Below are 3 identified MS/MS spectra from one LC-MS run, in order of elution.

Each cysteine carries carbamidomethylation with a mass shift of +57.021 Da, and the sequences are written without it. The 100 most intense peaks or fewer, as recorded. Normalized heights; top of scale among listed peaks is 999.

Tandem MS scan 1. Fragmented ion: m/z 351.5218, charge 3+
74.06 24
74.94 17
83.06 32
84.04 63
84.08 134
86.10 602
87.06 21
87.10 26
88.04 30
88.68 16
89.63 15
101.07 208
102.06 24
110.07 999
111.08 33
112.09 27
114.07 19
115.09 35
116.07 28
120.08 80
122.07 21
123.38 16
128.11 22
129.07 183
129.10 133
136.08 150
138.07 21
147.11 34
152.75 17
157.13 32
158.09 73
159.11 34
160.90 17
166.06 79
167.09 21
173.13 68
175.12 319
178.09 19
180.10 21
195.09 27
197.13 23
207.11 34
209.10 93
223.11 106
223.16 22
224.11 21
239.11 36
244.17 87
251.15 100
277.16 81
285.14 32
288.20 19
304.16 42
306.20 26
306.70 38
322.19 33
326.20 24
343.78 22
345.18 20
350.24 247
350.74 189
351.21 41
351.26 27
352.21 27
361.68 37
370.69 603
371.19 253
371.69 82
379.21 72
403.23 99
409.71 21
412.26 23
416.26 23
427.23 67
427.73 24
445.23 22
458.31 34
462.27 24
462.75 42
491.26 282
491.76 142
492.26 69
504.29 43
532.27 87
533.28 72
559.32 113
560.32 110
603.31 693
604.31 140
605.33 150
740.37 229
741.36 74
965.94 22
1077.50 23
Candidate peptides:
  AGALHAQ[Deamidated]VER	99%
Labelled peaks: {"84.04": "imm(E-H2O)", "86.10": "imm(L/I)", "87.10": "imm(L/I) isotope", "101.07": "a2", "102.06": "imm(E)", "110.07": "imm(H)", "111.08": "imm(H) isotope", "112.09": "imm(R-NH3)", "129.07": "b2", "158.09": "y1-NH3", "175.12": "y1", "209.10": "int(HA)", "223.16": "int(LH-CO)", "251.15": "int(LH)", "304.16": "y2", "322.19": "int(ALH)", "361.68": "y6-H2O 2+", "370.69": "y6 2+", "371.19": "y6 2+ isotope", "371.69": "y6 2+ 2nd isotope", "379.21": "int(GALH)", "403.23": "y3", "427.23": "y7 2+", "427.73": "y7 2+ isotope", "462.75": "y8 2+", "491.26": "y9 2+", "491.76": "y9 2+ isotope", "492.26": "y9 2+ 2nd isotope", "532.27": "y4", "603.31": "y5", "604.31": "y5 isotope", "740.37": "y6"}

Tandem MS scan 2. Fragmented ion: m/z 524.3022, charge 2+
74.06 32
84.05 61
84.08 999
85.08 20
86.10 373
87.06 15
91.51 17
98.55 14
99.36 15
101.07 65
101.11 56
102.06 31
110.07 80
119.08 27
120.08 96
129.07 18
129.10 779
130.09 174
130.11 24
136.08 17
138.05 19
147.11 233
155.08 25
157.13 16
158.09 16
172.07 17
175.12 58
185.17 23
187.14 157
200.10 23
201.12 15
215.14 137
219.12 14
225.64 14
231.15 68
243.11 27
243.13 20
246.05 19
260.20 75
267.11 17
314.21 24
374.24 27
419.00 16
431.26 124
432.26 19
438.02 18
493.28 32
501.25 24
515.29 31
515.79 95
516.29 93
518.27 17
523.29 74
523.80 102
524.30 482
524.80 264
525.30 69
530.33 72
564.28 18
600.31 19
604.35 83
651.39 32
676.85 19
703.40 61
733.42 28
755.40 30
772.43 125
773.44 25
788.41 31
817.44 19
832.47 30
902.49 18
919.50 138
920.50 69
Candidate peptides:
  KFNQVGNLK	99%
Labelled peaks: {"84.05": "imm(Q-NH3)", "84.08": "imm(K-NH3)", "85.08": "imm(K-NH3) isotope", "86.10": "imm(L/I)", "87.06": "imm(N)", "101.07": "imm(Q)", "101.11": "a1", "120.08": "imm(F)", "129.10": "y1-H2O", "130.09": "y1-NH3", "130.11": "y1-H2O isotope", "147.11": "y1", "260.20": "y2", "374.24": "y3", "431.26": "y4", "501.25": "b4-NH3", "515.79": "p-NH3 2+", "516.29": "p-NH3 2+ isotope", "518.27": "b4", "524.30": "p 2+", "524.80": "p 2+ isotope", "530.33": "y5", "600.31": "b5-NH3", "772.43": "y7", "773.44": "y7 isotope", "788.41": "b7", "919.50": "y8", "920.50": "y8 isotope"}

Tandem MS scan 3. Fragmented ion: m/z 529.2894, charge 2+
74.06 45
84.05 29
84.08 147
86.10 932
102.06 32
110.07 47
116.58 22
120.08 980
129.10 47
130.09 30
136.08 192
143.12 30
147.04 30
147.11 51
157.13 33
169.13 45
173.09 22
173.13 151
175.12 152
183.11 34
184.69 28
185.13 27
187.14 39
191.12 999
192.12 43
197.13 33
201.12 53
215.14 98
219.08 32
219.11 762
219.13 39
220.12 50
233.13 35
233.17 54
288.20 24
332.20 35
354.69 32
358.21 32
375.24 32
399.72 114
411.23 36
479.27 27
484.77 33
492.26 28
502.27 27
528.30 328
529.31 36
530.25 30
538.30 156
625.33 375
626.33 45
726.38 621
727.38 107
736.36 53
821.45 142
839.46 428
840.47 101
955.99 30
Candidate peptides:
  AFLTSYSLR	99%
Labelled peaks: {"74.06": "imm(T)", "86.10": "imm(L/I)", "120.08": "imm(F)", "136.08": "imm(Y)", "173.13": "int(SL-CO)", "175.12": "y1", "183.11": "int(SL-H2O)", "187.14": "int(LT-CO)", "191.12": "a2", "192.12": "a2 isotope", "197.13": "int(LT-H2O)", "201.12": "int(SL)", "215.14": "int(LT)", "219.11": "b2", "220.12": "b2 isotope", "288.20": "y2", "332.20": "b3", "354.69": "y6-H2O 2+", "358.21": "y3-NH3", "375.24": "y3", "411.23": "y7-H2O 2+", "484.77": "y8-H2O 2+", "538.30": "y4", "625.33": "y5", "626.33": "y5 isotope", "726.38": "y6", "727.38": "y6 isotope", "821.45": "y7-H2O", "839.46": "y7", "840.47": "y7 isotope"}

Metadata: The sample originates from Homo sapiens. Proteolysis was carried out with trypsin. Dissociation method: HCD.